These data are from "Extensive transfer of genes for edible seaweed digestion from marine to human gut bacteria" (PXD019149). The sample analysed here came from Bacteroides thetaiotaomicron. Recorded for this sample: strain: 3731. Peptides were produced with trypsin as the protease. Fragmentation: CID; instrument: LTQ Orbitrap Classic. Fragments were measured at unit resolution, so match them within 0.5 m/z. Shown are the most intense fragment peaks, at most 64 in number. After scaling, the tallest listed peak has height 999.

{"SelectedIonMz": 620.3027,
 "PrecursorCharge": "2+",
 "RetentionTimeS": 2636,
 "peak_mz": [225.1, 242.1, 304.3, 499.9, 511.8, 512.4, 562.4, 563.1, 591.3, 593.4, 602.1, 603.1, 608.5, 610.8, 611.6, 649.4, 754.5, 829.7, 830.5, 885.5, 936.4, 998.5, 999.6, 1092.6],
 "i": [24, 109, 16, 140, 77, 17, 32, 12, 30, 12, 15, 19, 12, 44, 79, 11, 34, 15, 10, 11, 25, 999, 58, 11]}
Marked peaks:
304.3  y2
591.3  y5
754.5  y6
998.5  y8
499.9  y8^2
242.1  b2
649.4  b5
936.4  b8
225.1  b2-NH3
611.6  parent-H2O^2
999.6  y8 iso1
Assignment: IQPFYATDER, probability 90%
Molecular formula: C56H82N14O18; Mass error: -1.9 ppm; Explained intensity: 84%; Bond coverage: 4 of 9; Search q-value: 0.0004; Measured neutral mass: 1238.591 Da; Order not shown by the fragments: I1-Q2, P3-F4, A6-D8, E9-R10